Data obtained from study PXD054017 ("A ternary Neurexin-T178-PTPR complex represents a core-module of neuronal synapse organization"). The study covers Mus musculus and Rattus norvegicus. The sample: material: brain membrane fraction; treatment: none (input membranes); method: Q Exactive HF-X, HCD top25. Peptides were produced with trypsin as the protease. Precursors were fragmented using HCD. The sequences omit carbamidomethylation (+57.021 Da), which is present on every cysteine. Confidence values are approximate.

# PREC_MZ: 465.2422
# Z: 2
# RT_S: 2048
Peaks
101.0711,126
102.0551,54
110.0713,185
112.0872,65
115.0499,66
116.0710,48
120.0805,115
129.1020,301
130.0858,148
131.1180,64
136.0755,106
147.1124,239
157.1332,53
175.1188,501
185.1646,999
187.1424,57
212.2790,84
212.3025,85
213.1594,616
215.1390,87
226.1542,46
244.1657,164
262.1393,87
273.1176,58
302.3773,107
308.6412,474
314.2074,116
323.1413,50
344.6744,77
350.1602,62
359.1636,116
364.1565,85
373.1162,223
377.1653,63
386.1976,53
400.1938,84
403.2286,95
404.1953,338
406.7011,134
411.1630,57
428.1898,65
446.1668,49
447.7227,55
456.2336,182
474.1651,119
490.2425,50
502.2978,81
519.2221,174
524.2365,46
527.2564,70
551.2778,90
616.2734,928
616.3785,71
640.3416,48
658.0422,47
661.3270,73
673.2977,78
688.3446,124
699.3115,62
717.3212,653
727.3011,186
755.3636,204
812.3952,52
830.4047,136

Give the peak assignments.
y1 +K = 147.11; y2 +P = 244.17; y3 +C = 404.20; y4 +D = 519.22; y5 +P = 616.27; y5^2 = 308.64; y6 +T = 717.32; y6^2 = 359.16; y7 +L = 830.40; b2 +VL = 213.16; b3 +T = 314.21; y1-18 = 129.10; y1-17 = 130.09; y2-18 = 226.15; y6-18 = 699.31; y6-18^2 = 350.16; y7-18 = 812.40; y7-18^2 = 406.70; a2 = 185.16; p-18^2 = 456.23; int(LT-28) = 187.14; int(LT) = 215.14; int(PDC) = 373.12; int(TPDC) = 474.17

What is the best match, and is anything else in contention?
* VLTPDCPK (confidence 99%)